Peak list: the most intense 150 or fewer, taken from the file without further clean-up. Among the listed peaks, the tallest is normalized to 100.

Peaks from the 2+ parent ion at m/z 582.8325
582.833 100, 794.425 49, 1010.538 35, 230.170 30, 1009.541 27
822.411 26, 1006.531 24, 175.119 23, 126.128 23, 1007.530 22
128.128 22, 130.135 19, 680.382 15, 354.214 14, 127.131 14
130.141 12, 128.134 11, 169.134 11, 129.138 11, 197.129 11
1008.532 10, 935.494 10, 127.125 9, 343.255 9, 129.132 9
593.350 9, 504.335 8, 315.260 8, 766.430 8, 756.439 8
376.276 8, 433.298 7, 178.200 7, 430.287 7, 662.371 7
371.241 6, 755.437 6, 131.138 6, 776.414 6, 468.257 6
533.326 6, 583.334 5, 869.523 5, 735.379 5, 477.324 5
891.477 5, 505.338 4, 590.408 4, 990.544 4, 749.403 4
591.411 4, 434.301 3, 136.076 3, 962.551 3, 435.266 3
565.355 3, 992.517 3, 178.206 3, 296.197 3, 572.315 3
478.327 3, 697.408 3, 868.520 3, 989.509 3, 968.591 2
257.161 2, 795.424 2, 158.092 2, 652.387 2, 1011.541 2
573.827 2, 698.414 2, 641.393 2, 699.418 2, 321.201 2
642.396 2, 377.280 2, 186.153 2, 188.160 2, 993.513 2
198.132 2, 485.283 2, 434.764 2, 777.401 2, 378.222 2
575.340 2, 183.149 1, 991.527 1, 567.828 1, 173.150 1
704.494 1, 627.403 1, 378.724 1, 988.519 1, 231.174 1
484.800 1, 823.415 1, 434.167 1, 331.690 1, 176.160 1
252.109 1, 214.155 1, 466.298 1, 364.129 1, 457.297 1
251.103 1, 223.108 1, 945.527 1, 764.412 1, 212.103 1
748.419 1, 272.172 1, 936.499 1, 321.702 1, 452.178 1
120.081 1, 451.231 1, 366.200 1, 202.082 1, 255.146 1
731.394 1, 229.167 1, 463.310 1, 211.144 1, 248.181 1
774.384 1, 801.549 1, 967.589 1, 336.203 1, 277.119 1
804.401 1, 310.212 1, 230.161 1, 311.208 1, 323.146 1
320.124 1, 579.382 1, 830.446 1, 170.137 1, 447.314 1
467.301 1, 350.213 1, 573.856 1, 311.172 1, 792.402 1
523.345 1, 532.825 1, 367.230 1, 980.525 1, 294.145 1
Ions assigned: parent^2 (582.83), b(5) (794.43), intact tag (230.17), y(7) (822.41), y(1) (175.12), tag reporter (126.13), tag reporter (128.13), tag reporter (130.14), b(4) (680.38), y(3)-NH3 (354.21), tag reporter (127.13), tag reporter (130.14), tag reporter (128.13), internal-PV-CO (169.13), tag reporter (129.14), internal-PV (197.13), tag reporter (127.13), b(1) (343.26), tag reporter (129.13), b(3) (593.35), a(1) (315.26), a(5) (766.43), b(2) (430.29), b(4)-H2O (662.37), y(3) (371.24), tag reporter (131.14), b(5)-H2O (776.41), y(4)-NH3 (468.26), parent^2 iso1 (583.33), y(6) (735.38), b(6) (891.48), b(7) (990.54), imm Y (136.08), a(7) (962.55), a(3) (565.36), y(5) (572.32), y(2)-NH3 (257.16), b(5) iso1 (795.42), y(1)-NH3 (158.09), a(4) (652.39), parent-H2O^2 (573.83), internal-PV iso1 (198.13), y(4) (485.28), b(5)-NH3 (777.40), b(3)-H2O (575.34), intact tag iso1 (231.17), y(7) iso1 (823.42), internal-SY (251.10), internal-SY-CO (223.11), internal-NP (212.10), internal-SYSN (452.18), internal-SN (202.08), y(7)-H2O (804.40), internal-PV-CO iso1 (170.14), internal-NPV (311.17)
Best hit: [TMT6plex]-ISYSNPVR 0.99
Chemical formula: C49[13C]4H86N13[15N]O15
Calculated monoisotopic mass: 1163.6502 Da
Bond coverage: 7 of 7
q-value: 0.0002
Source protein: Ubiquitin-like modifier-activating enzyme ATG7 (Atg7, Q9D906)
Position in protein: 386-393
Taxon: Mus musculus
Measured neutral mass: 1163.650 Da
Order not shown by the fragments: none

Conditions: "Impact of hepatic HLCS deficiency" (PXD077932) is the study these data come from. The origin of the sample is Mus musculus. The sample: run type: fraction series; material: liver; genotype: Hlcs floxed; time: 24 h fasted; tmt mix: eGFP-injected control and iCre-injected Hlcs liver knockout; fraction: 1. Digestion: trypsin. MS instrument: Orbitrap Fusion Lumos | fragmentation: HCD.